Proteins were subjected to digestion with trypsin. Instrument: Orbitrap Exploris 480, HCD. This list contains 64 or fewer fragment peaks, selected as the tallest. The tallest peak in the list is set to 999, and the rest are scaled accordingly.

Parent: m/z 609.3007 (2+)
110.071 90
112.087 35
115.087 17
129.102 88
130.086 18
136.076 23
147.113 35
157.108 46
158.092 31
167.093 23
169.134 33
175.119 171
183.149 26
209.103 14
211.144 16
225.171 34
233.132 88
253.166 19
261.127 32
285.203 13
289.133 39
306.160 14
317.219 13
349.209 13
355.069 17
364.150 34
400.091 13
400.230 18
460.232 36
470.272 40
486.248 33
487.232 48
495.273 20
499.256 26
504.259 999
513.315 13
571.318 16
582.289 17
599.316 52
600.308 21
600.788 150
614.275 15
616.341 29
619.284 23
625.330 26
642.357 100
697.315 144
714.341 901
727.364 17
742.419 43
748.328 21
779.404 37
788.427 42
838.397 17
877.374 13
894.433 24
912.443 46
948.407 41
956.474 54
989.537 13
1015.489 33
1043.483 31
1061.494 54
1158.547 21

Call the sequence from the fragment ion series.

The neutral mass calculated from the precursor m/z 609.3007 and charge 2+ is 1216.587 Da.

y ladder, read from the C-terminal end, beginning with water plus a proton (19.018):
y1 175.119: +156.101 = R
y2 306.160: +131.041 = M
y4 504.259: +198.099 = possibly P + T
y5 619.284: +115.025 = D
y6 748.328: +129.044 = E
y7 877.374: +129.046 = E
y8 948.407: +71.033 = A
y9 1061.494: +113.087 = L/I
What remains between the final y ion and the whole peptide (MH+)? 156.10 = R

For the b series, read from the N-terminus and start from a proton (1.007):
b(n) 470.272: +469.265 = a gap that this step does not resolve
b(n) 599.316: +129.044 = E
b(n) 714.341: +115.025 = D
b(n) 912.443: +198.102 = possibly P + T
b(n) 1043.483: +131.040 = M
Subtract the last b ion from the whole peptide (MH+, less water): 156.10 = R

From these steps alone: RLAEED[gap 198.102]MR. L = Leu or Ile.

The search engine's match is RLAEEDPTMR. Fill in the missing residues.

PT weighs 198.100, for the gap of 198.102.
Total: 1216.587 Da calculated, 1216.587 Da from the precursor.

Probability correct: 0.99
Assigned peaks: 112.087: Imm-R-17; 157.108: y1-18; 158.092: y1-17; 175.119: y1; 253.166: b2-17; 289.133: y2-17; 306.160: y2; 470.272: b4; 486.248: y4-18; 487.232: y4-17; 504.259: y4; 571.318: a5; 582.289: b5-17; 599.316: b5; 600.788: precursor-17(2+); 619.284: y5; 697.315: b6-17; 714.341: b6; 748.328: y6; 877.374: y7; 894.433: b8-18; 912.443: b8; 948.407: y8; 1015.489: a9; 1043.483: b9; 1061.494: y9